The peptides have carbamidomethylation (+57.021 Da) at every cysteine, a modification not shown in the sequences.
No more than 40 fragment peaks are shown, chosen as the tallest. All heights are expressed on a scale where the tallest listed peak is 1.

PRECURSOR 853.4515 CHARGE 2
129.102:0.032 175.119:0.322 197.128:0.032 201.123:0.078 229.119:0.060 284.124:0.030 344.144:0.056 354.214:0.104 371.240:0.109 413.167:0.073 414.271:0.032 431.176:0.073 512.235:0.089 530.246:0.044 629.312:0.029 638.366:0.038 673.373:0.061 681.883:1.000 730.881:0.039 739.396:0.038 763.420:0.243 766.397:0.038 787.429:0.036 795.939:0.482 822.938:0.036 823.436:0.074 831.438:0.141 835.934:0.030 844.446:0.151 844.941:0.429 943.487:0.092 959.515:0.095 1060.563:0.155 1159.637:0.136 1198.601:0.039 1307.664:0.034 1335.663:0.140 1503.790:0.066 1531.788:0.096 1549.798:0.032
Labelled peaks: y1 (175.119) | y3 (371.240) | y7 (763.420) | y12++ (638.366) | y13++ (681.883) | y14++ (739.396) | y15++ (795.939) | b2 (229.119) | b3 (344.144) | b4 (431.176) | b5 (530.246) | b6 (629.312) | b9 (943.487) | b12 (1198.601) | b13 (1335.663) | b15 (1531.788) | b15++ (766.397) | y3-NH3 (354.214) | y9-NH3 (959.515) | y10-NH3 (1060.563) | y11-NH3 (1159.637) | y13-NH3++ (673.373) | y14-NH3++ (730.881) | y15-NH3++ (787.429) | b4-H2O (413.167) | b5-H2O (512.235) | a2 (201.123) | a13 (1307.664) | a15 (1503.790) | precursor-H2O++ (844.446) | precursor-NH3++ (844.941) | internal-PV (197.128)
Possible peptides:
  DIDSVVTGRPTGHPVR (99%)
Formula: C72H120N24O24
Monoisotopic mass: 1704.8907 Da
Mass error: -1.3 ppm
Explained intensity: 92%
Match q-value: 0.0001
Residues whose order the peaks leave open: T7-R9, P10-G12, P14-V15

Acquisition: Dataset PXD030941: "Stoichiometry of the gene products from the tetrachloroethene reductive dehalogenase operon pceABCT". The specimen is from Dehalobacter restrictus. The proteins had been digested by trypsin. MS instrument: Orbitrap Exploris 480 | fragmentation: HCD.